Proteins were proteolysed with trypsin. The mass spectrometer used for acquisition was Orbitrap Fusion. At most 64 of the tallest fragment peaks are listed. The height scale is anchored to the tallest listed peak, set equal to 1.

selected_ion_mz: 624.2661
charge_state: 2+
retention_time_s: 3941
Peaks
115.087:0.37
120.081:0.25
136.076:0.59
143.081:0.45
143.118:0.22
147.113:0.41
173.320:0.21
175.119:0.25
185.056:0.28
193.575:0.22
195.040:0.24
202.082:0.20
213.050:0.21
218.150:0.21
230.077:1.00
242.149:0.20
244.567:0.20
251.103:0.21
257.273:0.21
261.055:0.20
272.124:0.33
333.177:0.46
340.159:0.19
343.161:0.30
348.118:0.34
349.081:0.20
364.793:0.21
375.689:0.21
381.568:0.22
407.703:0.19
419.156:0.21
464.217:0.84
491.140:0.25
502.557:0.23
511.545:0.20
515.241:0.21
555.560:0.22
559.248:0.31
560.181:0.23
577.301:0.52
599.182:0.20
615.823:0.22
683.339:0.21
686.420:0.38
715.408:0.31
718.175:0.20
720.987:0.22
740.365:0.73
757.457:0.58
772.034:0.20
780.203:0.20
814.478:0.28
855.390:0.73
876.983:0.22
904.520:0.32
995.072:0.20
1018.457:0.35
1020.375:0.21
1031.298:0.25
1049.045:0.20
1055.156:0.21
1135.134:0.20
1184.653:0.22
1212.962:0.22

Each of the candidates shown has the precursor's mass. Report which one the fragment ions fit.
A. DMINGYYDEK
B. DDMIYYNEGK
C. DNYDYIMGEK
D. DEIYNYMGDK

Option: C; peptide: DNYDYIMGEK. b and y ions that find a matching peak: 1 for A, 2 for B, 8 for C and 1 for D.

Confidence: almost certain, 99%
Fragment matches: {"immonium Y": 136.076, "y1": 147.113, "a2": 202.082, "b2-NH3": 213.050, "b2": 230.077, "y3": 333.177, "y4": 464.217, "b4-NH3": 491.140, "y5": 577.301, "y6": 740.365, "y7": 855.390, "y8": 1018.457}
Probable co-eluting peptide: AAEAFAQQIVAK [z=2] - b2 143.081, y2 218.150, b3 272.124, b4 343.161, y6 686.420, y7 757.457, y8 904.520